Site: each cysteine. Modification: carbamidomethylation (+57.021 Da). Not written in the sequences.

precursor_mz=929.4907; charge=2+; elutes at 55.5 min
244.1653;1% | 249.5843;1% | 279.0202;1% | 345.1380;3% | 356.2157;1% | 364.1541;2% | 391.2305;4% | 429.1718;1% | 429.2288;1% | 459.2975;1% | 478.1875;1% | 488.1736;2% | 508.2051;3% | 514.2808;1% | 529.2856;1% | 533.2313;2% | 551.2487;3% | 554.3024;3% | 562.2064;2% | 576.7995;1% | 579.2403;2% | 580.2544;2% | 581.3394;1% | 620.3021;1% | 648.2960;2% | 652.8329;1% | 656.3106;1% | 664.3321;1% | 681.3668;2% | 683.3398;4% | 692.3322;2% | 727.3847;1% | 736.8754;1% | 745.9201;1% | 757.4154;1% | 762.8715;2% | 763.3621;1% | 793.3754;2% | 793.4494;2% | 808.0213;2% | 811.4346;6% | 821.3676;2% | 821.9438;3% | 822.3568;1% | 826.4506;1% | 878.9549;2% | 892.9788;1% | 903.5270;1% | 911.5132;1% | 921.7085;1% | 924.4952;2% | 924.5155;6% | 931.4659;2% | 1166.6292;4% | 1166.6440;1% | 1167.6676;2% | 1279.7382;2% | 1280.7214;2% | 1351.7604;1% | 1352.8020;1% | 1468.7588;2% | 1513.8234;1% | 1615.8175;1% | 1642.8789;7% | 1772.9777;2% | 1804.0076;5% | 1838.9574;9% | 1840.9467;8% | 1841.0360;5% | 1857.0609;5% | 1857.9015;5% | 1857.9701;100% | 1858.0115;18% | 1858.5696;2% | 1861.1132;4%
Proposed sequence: TNEYAIEILKEYFPK (confidence 99%)
Mods: none; Calculated mass: 1856.9560 Da; Intensity explained: 57%; Backbone bonds with an ion: 13 of 14
Annotation:
| m/z | ion |
|---|---|
| 244.17 | y2 |
| 391.23 | y3 |
| 554.30 | y4 |
| 683.34 | y5 |
| 811.43 | y6 |
| 924.52 | y7 |
| 1166.64 | y9 |
| 1279.74 | y10 |
| 1513.82 | y12 |
| 757.42 | y12++ |
| 1642.88 | y13 |
| 821.94 | y13++ |
| 878.95 | y14++ |
| 345.14 | b3 |
| 508.21 | b4 |
| 579.24 | b5 |
| 692.33 | b6 |
| 821.37 | b7 |
| 652.83 | b11++ |
| 562.21 | b5-NH3 |
| 551.25 | a5 |
| 664.33 | a6 |
| 793.38 | a7 |
| 1857.97 | precursor |

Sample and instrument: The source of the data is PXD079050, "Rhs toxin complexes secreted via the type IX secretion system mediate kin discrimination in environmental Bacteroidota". The analysed material came from Chryseobacterium nematophagum. Enzymatic digestion was performed using trypsin. For these measurements the instrument was timsTOF HT.